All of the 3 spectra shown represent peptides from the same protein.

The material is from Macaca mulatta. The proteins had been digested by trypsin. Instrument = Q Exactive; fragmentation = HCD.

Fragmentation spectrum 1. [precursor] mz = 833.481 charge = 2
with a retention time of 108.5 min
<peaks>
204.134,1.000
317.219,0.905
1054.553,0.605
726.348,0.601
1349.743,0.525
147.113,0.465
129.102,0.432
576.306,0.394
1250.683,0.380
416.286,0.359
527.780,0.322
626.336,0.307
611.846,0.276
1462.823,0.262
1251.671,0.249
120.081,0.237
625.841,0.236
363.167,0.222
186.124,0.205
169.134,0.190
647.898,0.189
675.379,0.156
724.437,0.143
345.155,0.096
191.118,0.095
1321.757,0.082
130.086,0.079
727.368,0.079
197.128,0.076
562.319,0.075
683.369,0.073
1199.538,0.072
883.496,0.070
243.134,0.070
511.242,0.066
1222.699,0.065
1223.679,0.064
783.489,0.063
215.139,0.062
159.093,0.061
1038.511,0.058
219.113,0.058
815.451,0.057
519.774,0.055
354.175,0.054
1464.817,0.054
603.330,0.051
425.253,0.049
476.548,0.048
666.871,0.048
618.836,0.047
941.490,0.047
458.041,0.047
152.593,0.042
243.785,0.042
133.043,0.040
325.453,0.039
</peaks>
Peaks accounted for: 129.10 (y1-H2O); 130.09 (y1-NH3); 147.11 (y1); 169.13 (int(PV-CO)); 186.12 (y2-H2O); 197.13 (int(PV)); 204.13 (y2); 215.14 (a2); 243.13 (b2); 317.22 (y3); 416.29 (y4); 527.78 (b9++); 576.31 (b10++); 625.84 (b11++); 647.90 (y12++); 675.38 (b12++); 883.50 (b7); 1054.55 (b9); 1250.68 (b11); 1349.74 (b12); 1462.82 (b13)
Top hit: IEEIRLEGNPVVLGK - 0.99

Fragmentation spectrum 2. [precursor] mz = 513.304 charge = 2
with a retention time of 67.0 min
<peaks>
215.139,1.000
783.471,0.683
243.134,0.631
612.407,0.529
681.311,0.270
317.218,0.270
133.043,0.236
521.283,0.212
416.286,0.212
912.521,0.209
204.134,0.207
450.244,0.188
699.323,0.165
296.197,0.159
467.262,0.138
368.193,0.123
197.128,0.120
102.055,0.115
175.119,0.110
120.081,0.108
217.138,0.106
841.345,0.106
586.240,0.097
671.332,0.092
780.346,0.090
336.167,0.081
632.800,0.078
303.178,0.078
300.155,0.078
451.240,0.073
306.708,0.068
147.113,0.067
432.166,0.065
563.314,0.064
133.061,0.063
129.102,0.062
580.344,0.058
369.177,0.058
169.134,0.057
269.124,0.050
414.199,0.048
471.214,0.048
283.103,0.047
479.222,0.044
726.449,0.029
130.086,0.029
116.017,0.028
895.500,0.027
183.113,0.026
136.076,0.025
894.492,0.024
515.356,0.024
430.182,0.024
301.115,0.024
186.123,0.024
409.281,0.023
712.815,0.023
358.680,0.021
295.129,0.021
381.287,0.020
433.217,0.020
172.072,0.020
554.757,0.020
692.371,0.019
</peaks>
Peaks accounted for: 102.06 (immonium E); 129.10 (y1-H2O); 130.09 (y1-NH3); 147.11 (y1); 169.13 (int(PV-CO)); 172.07 (int(GN)); 186.12 (y2-H2O); 197.13 (int(PV)); 204.13 (y2); 215.14 (a2); 243.13 (b2); 269.12 (int(GNP)); 283.10 (int(EGN-H2O)); 296.20 (int(PVV)); 300.16 (b3); 301.12 (int(EGN)); 306.71 (y6++); 317.22 (y3); 368.19 (int(GNPV)); 409.28 (int(PVVL)); 414.20 (b4); 416.29 (y4); 515.36 (y5); 612.41 (y6); 726.45 (y7); 783.47 (y8); 912.52 (y9)
Top hit: LEGNPVVLGK - 0.99

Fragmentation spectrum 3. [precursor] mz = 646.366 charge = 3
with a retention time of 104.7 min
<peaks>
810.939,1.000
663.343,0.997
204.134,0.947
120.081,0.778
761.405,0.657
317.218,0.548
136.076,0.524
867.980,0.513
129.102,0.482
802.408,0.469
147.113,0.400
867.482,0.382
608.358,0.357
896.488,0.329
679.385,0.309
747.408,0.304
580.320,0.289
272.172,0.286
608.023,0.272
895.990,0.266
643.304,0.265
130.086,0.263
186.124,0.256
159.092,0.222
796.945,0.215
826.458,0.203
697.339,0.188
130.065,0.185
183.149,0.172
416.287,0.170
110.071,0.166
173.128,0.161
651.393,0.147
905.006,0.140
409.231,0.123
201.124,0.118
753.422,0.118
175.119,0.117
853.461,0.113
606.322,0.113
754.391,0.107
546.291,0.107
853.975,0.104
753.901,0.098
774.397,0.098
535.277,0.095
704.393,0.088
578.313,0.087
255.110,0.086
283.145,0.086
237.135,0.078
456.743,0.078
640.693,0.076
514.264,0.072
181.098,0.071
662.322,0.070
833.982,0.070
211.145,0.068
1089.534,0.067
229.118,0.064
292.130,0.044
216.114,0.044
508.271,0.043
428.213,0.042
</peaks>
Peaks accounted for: 129.10 (y1-H2O); 130.09 (y1-NH3); 147.11 (y1); 186.12 (y2-H2O); 204.13 (y2); 255.11 (b2-NH3); 317.22 (y3); 416.29 (y4); 456.74 (b7++); 514.26 (b4); 606.32 (b10++); 608.02 (y16+++); 608.36 (y16+++ isotope); 640.69 (prec-NH3+++); 643.30 (b5); 663.34 (b11++); 761.41 (b13++); 810.94 (b14++); 867.48 (b15++); 867.98 (b15++ isotope); 895.99 (b16++); 896.49 (b16++ isotope)
Top hit: DRIEEIRLEGNPVVLGK - 0.99

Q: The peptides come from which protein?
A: Mimecan (OGN, I0FLI0).

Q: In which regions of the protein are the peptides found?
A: DRIEEIRLEGNPVVLGK (265-281), IEEIRLEGNPVVLGK (267-281), LEGNPVVLGK (272-281).

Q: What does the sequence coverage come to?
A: 17 out of 298 residues (6%).